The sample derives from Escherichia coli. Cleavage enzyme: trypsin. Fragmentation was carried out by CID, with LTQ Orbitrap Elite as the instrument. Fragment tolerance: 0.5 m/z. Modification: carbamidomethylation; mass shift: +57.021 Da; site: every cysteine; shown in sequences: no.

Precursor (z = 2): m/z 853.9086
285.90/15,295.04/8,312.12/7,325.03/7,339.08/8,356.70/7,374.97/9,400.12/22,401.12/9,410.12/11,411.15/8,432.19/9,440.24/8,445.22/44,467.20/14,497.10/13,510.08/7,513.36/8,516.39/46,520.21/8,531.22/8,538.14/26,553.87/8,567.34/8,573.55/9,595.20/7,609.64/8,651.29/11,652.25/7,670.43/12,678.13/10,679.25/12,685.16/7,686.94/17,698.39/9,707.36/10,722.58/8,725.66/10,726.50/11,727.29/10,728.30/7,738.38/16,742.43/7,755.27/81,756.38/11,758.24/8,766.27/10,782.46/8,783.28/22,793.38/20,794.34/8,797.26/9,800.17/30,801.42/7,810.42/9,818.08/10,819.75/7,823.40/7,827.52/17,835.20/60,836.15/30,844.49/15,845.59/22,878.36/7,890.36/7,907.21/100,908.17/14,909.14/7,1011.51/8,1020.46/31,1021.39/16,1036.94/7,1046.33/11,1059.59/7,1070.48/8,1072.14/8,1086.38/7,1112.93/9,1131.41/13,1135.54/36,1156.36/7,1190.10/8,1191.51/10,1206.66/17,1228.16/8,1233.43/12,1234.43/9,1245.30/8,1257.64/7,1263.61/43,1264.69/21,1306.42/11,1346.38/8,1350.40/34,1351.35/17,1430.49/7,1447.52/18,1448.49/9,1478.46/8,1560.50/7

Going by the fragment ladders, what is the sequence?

Given a precursor m/z of 853.9086 and a charge of 2+, the neutral mass equals 1705.803 Da.

The y ions, taken from the C-terminus, build up from water plus a proton (19.018):
y(n) 445.22: +426.20 = residues not identified by this step
y(n) 516.39: +71.17 = A
y(n) 679.25: +162.86 = Y
y(n) 793.38: +114.13 = N
y(n) 907.21: +113.83 = N
y(n) 1020.46: +113.25 = L/I
y(n) 1135.54: +115.08 = D
y(n) 1206.66: +71.12 = A
y(n) 1263.61: +56.95 = G
y(n) 1350.40: +86.79 = S
y(n) 1478.46: +128.06 = a gap consistent with K/Q, or A + G
From: last y ion; to: whole peptide (MH+); difference: 228.35 = a gap consistent with D + L/I, or E + V, or M + P, or N + N

The b series is read from the N-terminus and starts from a proton (1.007):
b(n) 285.90: +284.89 = a gap consistent with E + R, or V + W
b(n) 800.17: +514.27 = residues not identified by this step
b(n) 1191.51: +391.34 = residues not identified by this step
b(n) 1447.52: +256.01 = perhaps K/Q + K/Q
b(n) 1560.50: +112.98 = L/I
From the last b ion to the whole peptide (MH+, less water): 128.30 = K/Q

From b 285.90, y 1478.46 and the neutral mass: 56.54 = G
From b 285.90, y 1350.40 and the neutral mass: 71.52 = A
From b 1447.52, y 445.22 and the neutral mass: 184.92 = a gap consistent with A + N, or G + K/Q

Result: [228.35 Da]GASGADLNNYA[184.92 Da]L(K/Q), incomplete where a mass is shown. Any L could be I.

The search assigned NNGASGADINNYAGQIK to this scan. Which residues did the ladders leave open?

NN accounts for the 228.35 gap (calc. 228.086).
GQ accounts for the 184.92 gap (calc. 185.080).
The peptide's calculated mass is 1705.802 Da.

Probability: 99%
Peak labels:
285.90  b3
339.08  b4-H2O
445.22  y4
516.39  y5
679.25  y6
783.28  b9-NH3
793.38  y7
794.34  y7 isotope
800.17  b9
890.36  y8-NH3
907.21  y8
908.17  y8 isotope
1011.51  b11-NH3
1020.46  y9
1021.39  y9 isotope
1135.54  y10
1191.51  b12
1206.66  y11
1263.61  y12
1264.69  y12 isotope
1350.40  y13
1351.35  y13 isotope
1430.49  b15-NH3
1447.52  b15
1448.49  b15 isotope
1478.46  y15
1560.50  b16